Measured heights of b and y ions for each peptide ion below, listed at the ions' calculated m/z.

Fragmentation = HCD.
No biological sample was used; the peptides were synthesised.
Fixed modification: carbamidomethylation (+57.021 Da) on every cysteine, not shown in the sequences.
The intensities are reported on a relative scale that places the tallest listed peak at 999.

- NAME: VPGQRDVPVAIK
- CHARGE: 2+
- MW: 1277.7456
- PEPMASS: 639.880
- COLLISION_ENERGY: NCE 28
        m/z intensidade  atribuição
   1179.684          39         y11
   1132.647         556         b11
   1082.632          55         y10
   1019.563         999         b10
    948.526         332          b9
    849.458          43          b8
    752.405         294          b7
    741.451          12          y7
    653.337         312          b6
    626.424         180          y6
    590.346         676       y11^2
    566.827         188       b11^2
    541.819          82       y10^2
    538.310          14          b5
    527.355         235          y5
    510.285         851       b10^2
    474.767         219        b9^2
    430.302          33          y4
    425.233         204        b8^2
    382.208           8          b4
    376.706          65        b7^2
    331.234         328          y3
    327.172          12        b6^2
    260.197         454          y2
    197.128          52          b2
    147.113         650          y1

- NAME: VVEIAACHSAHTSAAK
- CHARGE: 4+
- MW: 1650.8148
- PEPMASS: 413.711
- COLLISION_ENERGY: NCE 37
        m/z intensidade  atribuição
   1069.484         109         y10
    909.454         440          y9
    772.395         782          y8
    685.363         344          y7
    662.825          86       y13^2
    614.326         353          y6
    606.283         362       y12^2
    570.764         190       y11^2
    535.246         299       y10^2
    477.267         506          y5
    455.230         382        y9^2
    386.701          72        y8^2
    376.219         558          y4
    328.187          97          b3
    289.187         271          y3
    218.150         641          y2
    199.144         431          b2
    147.113         999          y1

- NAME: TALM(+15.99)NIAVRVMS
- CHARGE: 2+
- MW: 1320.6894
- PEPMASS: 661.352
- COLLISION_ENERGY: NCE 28
        m/z intensidade  atribuição
   1149.612         108         y10
   1085.614         139         b10
   1036.528         284          y9
    986.545          77          b9
    889.492         498          y8
    775.449         217          y7
    731.376          71          b7
    662.365         999          y6
    660.339         187          b6
    608.831          82       b11^2
    591.328         289          y5
    575.310         249       y10^2
    543.310         601       b10^2
    518.768         101        y9^2
    493.776         443        b9^2
    492.260         523          y4
    433.212         166          b4
    286.176         258          b3
    237.090         120          y2
    173.092         271          b2
    106.050          72          y1

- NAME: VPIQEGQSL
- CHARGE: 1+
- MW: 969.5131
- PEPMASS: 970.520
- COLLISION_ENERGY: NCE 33
        m/z intensidade  atribuição
    871.452         452          y8
    839.426         210          b8
    774.399          43          y7
    752.394         488          b7
    661.315         285          y6
    624.335         335          b6
    567.314         892          b5
    533.257          68          y5
    438.271         999          b4
    404.214          72          y4
    347.193          52          y3
    310.213         313          b3
    219.134          79          y2
    197.128         589          b2
    132.102          27          y1

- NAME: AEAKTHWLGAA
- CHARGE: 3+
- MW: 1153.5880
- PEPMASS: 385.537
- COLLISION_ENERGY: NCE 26
        m/z intensidade  atribuição
    994.510         172          b9
    824.405         157          b7
    638.326         639          b6
    533.277         234       b10^2
    497.759         999        b9^2
    477.761          79        y9^2
    469.248         178        b8^2
    412.706         436        b7^2
    272.124         130          b3
    218.114          46          y3
    201.087         831          b2
    161.092         251          y2

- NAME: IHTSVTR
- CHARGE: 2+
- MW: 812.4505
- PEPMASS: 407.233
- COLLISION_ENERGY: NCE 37
        m/z intensidade  atribuição
    700.374          76          y6
    563.315         999          y5
    462.267         413          y4
    350.690         209        y6^2
    276.167          62          y2
    251.150         647          b2
    175.119         815          y1

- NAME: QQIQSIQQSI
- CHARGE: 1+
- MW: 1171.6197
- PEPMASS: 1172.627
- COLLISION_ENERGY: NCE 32
        m/z intensidade  atribuição
   1041.532          74          b9
    916.510         155          y8
    826.442         130          b7
    698.383         265          b6
    585.299         476          b5
    498.267         251          b4
    475.251         135          y4
    370.208         809          b3
    347.193          93          y3
    257.124         999          b2
    219.134         160          y2

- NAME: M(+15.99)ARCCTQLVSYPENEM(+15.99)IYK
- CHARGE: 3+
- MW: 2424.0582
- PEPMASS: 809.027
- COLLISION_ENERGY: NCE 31
        m/z intensidade  atribuição
   1501.724          35         y12
   1388.640          47         y11
   1386.596          76         b11
   1289.572         325         y10
   1223.533          96         b10
   1202.540         112          y9
   1136.501          72          b9
   1039.476         988          y8
   1037.432         340          b8
    942.424         129          y7
    924.348         655          b7
    813.381         163          y6
    796.290         140          b6
    695.242          76          b5
    612.270          52       b10^2
    601.774          70        y9^2
    570.296          80          y4
    568.754          42        b9^2
    535.212          65          b4
    520.242         586        y8^2
    519.220         563        b8^2
    462.678         999        b7^2
    398.649         146        b6^2
    375.181          41          b3
    348.125          61        b5^2
    310.176         144          y2
    147.113         140          y1

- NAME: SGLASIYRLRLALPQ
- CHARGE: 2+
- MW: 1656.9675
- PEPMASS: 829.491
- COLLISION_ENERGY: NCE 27
        m/z intensidade  atribuição
   1117.648          22         b10
    848.462          47          b8
    810.520          75          y7
    757.464          30       y13^2
    756.456         209       b14^2
    707.930         603       b13^2
    700.922          25       y12^2
    697.436          52          y6
    651.388         127       b12^2
    621.888          32       y10^2
    615.870          56       b11^2
    559.327         105       b10^2
    541.334          30          y5
    357.213         104          y3
    329.182          35          b4
    258.145          85          b3
    244.129         999          y2
    147.076         110          y1

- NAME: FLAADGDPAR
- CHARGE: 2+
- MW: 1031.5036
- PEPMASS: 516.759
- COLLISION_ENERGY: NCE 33
        m/z intensidade  atribuição
    885.442          94          y9
    772.358         999          y8
    701.321         383          y7
    630.284         285          y6
    515.257         266          y5
    458.236          40          y4
    343.209         683          y3
    332.197         137          b3
    261.160         457          b2
    175.119         338          y1